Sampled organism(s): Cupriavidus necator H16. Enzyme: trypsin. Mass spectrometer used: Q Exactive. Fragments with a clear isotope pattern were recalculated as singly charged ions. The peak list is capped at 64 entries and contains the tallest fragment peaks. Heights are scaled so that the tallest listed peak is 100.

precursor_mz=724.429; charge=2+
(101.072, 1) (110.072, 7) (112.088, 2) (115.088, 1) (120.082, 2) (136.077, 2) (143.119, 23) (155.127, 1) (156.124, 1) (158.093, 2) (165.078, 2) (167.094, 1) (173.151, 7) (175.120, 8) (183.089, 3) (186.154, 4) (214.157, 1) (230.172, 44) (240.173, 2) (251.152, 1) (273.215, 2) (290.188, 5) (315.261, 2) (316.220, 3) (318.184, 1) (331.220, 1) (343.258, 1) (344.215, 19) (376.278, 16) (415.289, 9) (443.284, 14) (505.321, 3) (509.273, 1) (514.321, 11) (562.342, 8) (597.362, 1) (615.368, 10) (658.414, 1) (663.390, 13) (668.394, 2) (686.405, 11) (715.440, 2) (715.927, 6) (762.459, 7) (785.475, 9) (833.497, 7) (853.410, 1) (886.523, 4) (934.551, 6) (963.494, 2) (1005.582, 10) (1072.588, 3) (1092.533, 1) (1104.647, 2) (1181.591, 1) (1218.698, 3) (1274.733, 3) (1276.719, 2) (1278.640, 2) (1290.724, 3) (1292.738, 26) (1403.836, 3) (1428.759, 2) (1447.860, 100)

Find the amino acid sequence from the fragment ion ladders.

The precursor at m/z 724.429, charge 2+, has a neutral mass of 1446.843 Da.

y series, C-terminal residue first, counted from water plus a proton (19.018):
y1 376.278: +357.260 = K(+229.16)
y2 505.321: +129.043 = E
y3 562.342: +57.021 = G
y4 663.390: +101.048 = T
y5 762.459: +99.069 = V
y6 833.497: +71.038 = A
y7 934.551: +101.054 = T
y8 1005.582: +71.031 = A
y9 1104.647: +99.065 = V
From the final y ion to the whole peptide (MH+): 343.20 = N with the terminal +229.16

b series, N-terminal residue first, counted from a proton (1.007):
b1 344.215: +343.208 = N with the terminal +229.16
b2 443.284: +99.069 = V
b3 514.321: +71.037 = A
b4 615.368: +101.047 = T
b5 686.405: +71.037 = A
b6 785.475: +99.070 = V
b7 886.523: +101.048 = T
b ion 1072.588: +186.065 = a gap that could be W, or A + D, or E + G
Remainder from the last b ion to MH+ minus water: 357.25 = K(+229.16)

Peptide: (+229.16)-NVATAVTGEK(+229.16) | calculated mass: 1446.845 Da.

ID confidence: near certain, 99%
Fragment ions: whole tag 230.172, a1 316.220, b1 344.215, y1 376.278, a2 415.289, b2 443.284, y2 505.321, b3 514.321, y3 562.342, b4-H2O 597.362, b4 615.368, a5 658.414, y4 663.390, b5-H2O 668.394, b5 686.405, prec-NH3++ 715.927, y5 762.459, b6 785.475, y6 833.497, b7 886.523, y7 934.551, y8 1005.582, b9 1072.588, y9 1104.647, prec 1447.860